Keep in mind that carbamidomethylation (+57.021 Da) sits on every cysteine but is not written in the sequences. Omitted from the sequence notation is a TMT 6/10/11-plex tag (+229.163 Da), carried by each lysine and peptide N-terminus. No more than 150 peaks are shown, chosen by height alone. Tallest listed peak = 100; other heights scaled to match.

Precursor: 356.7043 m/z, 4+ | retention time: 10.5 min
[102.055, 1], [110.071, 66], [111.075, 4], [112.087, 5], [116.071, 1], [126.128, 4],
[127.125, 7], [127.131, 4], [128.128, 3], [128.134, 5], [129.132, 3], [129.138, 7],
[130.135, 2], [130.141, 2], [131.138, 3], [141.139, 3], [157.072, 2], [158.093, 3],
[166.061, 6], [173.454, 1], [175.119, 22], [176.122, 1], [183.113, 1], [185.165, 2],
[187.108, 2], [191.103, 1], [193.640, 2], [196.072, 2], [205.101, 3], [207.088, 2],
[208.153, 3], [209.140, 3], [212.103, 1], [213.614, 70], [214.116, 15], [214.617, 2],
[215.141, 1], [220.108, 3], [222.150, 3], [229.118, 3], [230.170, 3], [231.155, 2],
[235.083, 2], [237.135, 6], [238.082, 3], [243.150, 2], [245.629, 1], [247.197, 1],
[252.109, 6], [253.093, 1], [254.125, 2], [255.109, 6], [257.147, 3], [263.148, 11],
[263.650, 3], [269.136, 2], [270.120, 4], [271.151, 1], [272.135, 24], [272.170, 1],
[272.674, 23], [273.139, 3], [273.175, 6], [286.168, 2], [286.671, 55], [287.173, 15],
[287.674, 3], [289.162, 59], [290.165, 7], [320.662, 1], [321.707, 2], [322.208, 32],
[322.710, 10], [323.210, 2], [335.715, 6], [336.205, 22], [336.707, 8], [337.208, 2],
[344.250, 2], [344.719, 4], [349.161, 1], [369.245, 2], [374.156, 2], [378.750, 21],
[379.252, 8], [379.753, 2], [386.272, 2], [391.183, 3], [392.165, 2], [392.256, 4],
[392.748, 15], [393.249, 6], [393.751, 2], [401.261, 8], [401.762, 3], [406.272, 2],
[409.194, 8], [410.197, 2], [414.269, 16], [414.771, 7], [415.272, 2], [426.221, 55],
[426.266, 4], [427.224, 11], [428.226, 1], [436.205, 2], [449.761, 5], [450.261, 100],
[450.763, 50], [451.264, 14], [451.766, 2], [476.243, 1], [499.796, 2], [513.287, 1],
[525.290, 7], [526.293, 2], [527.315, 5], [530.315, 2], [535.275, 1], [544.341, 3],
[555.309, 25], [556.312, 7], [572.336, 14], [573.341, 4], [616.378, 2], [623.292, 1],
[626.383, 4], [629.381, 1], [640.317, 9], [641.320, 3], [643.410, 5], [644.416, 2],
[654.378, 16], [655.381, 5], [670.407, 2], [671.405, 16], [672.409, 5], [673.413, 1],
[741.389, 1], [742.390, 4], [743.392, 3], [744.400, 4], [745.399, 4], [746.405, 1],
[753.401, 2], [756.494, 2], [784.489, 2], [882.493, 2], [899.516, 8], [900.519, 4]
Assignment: RGEVIDVHNR
Confidence in the match: firm, 99%
PTMs: only the fixed ones | Formula: C57[13C]4H103N20[15N]O18 | Monoisotopic mass: 1422.7894 Da | Precursor error: -1.0 ppm | Cleavages seen: 9 of 9 | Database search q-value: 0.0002 | Order not shown by the fragments: none
Fragment assignments:
b_6^2: 450.261
y_3^2: 213.614
immonium H: 110.071
y_2: 289.162
b_3^2: 286.671
y_3: 426.221
b_6^2 M+1: 450.763
b_3-NH3: 555.309
y_2-NH3: 272.135
b_4^2: 336.205
y_1: 175.119
b_4-NH3: 654.378
b_4: 671.405
b_5^2: 392.748
b_3^2 M+1: 287.173
y_3^2 M+1: 214.116
b_6^2 M+2: 451.264
b_3: 572.336
y_4^2: 263.148
y_3 M+1: 427.224
y_5: 640.317
y_3-NH3: 409.194
b_6: 899.516
b_4^2 M+1: 336.707
y_4: 525.290
tag reporter: 127.125
y_2 M+1: 290.165
tag reporter: 129.138
b_3-NH3 M+1: 556.312
HN internal: 252.109
VH internal: 237.135
b_5^2 M+1: 393.249
b_4 M+1: 672.409
a_4: 643.410
b_4-NH3 M+1: 655.381
immonium R-NH3: 112.087
tag reporter: 128.134
b_3 M+1: 573.341
tag reporter: 126.128
tag reporter: 127.131
b_2-NH3: 426.266
b_6 M+1: 900.519
immonium H M+1: 111.075
VH-CO internal: 209.140
tag reporter: 131.138
y_4^2 M+1: 263.650
tag reporter: 129.132
y_2-NH3 M+1: 273.139
tag reporter: 128.128
y_1-NH3: 158.093
b_2^2: 222.150
y_5 M+1: 641.320
intact tag: 230.170
EV internal: 229.118
a_3: 544.341
b_3^2 M+2: 287.674
y_3-NH3^2: 205.101
tag reporter: 130.141
b_1^2: 193.640
y_3^2 M+2: 214.617
a_5: 756.494
b_5: 784.489
b_7^2: 499.796
b_5^2 M+2: 393.751
a_4 M+1: 644.416
y_4 M+1: 526.293
b_6-NH3: 882.493
tag reporter: 130.135
y_3-NH3 M+1: 410.197
b_6^2 M+3: 451.766
y_6: 753.401
b_1: 386.272
b_4^2 M+2: 337.208
y_3 M+2: 428.226
b_4 M+2: 673.413
y_2-H2O: 271.151
immonium E: 102.055
y_5-NH3: 623.292
y_5^2: 320.662
y_1 M+1: 176.122

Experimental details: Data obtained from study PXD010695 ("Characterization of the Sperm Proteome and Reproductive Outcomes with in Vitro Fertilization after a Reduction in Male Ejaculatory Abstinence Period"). This sample is of Homo sapiens origin. Sample conditions: material: sperm from semen; clinical group: normal. Enzyme used for proteolysis: trypsin. Setup: Orbitrap Fusion, HCD.